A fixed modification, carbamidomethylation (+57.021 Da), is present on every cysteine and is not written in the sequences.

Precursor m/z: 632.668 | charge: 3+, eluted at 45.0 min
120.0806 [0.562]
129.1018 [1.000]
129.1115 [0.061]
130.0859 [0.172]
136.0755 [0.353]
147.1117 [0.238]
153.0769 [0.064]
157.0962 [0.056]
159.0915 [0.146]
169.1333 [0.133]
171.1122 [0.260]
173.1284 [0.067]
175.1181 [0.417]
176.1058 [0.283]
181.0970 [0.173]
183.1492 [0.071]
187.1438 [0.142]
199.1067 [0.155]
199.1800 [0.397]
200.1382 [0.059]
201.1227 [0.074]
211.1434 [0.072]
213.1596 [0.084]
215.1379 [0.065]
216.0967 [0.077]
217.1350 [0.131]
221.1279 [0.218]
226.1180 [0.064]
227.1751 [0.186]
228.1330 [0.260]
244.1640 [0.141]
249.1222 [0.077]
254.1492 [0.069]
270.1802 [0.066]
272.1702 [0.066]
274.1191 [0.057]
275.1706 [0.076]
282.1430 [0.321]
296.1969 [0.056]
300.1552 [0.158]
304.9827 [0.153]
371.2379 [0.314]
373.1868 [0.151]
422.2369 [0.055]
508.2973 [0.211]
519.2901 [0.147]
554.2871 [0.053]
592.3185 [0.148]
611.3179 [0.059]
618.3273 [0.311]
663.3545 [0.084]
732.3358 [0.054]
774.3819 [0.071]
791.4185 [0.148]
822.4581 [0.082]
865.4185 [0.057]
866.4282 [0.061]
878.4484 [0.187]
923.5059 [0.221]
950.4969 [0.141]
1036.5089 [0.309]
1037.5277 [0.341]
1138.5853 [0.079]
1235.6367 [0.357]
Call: FTPTTLPTSQNSIHPVR
Match probability: 0.90
Molecular formula: C84H134N24O26; Calculated monoisotopic mass: 1894.9901 Da; Share of listed intensity explained: 29%; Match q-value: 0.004; From protein: PHD finger protein 21A (Phf21a, Q6ZPK0); Species: Mus musculus
Fragment matches: [(175.1181, "y1+"), (371.2379, "y3+"), (508.2973, "y4+"), (822.4581, "y7+"), (1138.5853, "y10+"), (1235.6367, "y11+"), (618.3273, "y11++"), (249.1222, "b2+"), (221.1279, "a2+"), (282.1430, "internal TPT-H2O"), (300.1552, "internal TPT"), (120.0806, "imm(F)"), (129.1115, "imm(R)")]
Probably co-isolated: LLSASQAFAAQR [z=2] - b2+ 227.1751, y5+ 592.3185, y6+ 663.3545, y8+ 878.4484, y10+ 1036.5089

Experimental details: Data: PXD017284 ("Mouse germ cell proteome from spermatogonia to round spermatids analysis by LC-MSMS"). Taxon: Mus musculus. Lysis in urea/thiourea/SDS buffer, DTT reduction, IAM alkylation, trypsin digestion; high-pH reversed-phase fractionation into five fractions; Ultimate 3000 nanoLC with Q Exactive HF data-dependent MS/MS. Recorded for this sample: material: male germ cells; fraction: fraction 5. The protease used was trypsin. Spectra were recorded on Q Exactive HF using HCD fragmentation.